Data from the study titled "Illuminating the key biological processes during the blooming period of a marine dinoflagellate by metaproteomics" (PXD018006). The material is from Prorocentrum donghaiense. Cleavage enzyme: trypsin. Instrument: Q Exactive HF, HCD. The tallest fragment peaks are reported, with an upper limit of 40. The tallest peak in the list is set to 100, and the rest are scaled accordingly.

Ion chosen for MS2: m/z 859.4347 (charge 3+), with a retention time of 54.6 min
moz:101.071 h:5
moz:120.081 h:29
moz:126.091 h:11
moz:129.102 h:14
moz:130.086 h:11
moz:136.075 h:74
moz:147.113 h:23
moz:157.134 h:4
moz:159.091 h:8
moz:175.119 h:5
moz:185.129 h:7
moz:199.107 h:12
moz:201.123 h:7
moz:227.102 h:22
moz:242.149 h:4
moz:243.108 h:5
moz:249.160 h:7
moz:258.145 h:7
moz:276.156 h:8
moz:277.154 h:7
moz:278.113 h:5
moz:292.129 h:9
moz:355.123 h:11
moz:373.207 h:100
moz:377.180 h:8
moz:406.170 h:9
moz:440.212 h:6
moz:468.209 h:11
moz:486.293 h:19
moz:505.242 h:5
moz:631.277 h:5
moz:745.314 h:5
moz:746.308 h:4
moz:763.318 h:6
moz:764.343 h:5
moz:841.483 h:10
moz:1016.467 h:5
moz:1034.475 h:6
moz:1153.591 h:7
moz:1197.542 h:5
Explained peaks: y1 (147.11), y2 (276.16), y3 (373.21), y4 (486.29), y9 (1153.59), b6 (763.32), b9 (1034.48), b10 (1197.54), y1-H2O (129.10), y1-NH3 (130.09), y2-H2O (258.15), b3-NH3 (355.12), b4-NH3 (468.21), b5-NH3 (631.28), b6-H2O (745.31), b6-NH3 (746.31), b9-H2O (1016.47), a1 (101.07), int(PE-CO) (199.11), int(IS) (201.12), int(PE) (227.10), int(QN) (243.11), int(LY-CO) (249.16), int(LY) (277.15), int(NY) (278.11), int(YQ) (292.13), int(NYV) (377.18), int(YQN) (406.17), int(QNYV) (505.24), Imm-Y (136.08)
Best candidate: QQDLYDISAYILYQNYVIPEK, fairly confident, 90%
Elemental formula: C120H178N26O37; Theoretical neutral mass: 2575.2846 Da; Error: -0.9 ppm; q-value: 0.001; Precursor neutral mass: 2575.282 Da